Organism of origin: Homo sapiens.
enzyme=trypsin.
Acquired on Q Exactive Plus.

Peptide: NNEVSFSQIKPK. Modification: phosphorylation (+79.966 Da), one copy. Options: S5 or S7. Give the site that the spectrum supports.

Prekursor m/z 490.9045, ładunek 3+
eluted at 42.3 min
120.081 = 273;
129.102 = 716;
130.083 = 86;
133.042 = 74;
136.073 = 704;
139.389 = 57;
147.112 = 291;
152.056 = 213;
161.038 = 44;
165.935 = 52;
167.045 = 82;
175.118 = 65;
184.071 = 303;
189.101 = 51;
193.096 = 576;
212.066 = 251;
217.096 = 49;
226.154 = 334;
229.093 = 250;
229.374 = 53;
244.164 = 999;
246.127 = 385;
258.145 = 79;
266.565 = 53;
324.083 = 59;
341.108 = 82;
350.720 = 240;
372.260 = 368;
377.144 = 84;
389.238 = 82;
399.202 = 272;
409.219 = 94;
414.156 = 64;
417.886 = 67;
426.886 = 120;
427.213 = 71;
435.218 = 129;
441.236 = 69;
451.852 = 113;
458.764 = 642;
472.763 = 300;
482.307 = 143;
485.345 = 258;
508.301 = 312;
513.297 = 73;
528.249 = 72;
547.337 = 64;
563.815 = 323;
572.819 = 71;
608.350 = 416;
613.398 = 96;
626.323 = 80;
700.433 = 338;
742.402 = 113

The residue carrying it is S5: NNEVS[Phospho]FSQIKPK. The fragment evidence, y6++ at 350.720 and y6 at 700.433, agrees with S5 but not with S7.

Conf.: near certain, 99%
Assigned peaks:
120.081 → immonium F
129.102 → y1-H2O
147.112 → y1
212.066 → b2-NH3
226.154 → y2-H2O
229.093 → b2
244.164 → y2
341.108 → b3-NH3
350.720 → y6++
372.260 → y3
458.764 → y8-H3PO4++
485.345 → y4
508.301 → y9-H3PO4++
572.819 → y10-H3PO4++
613.398 → y5
700.433 → y6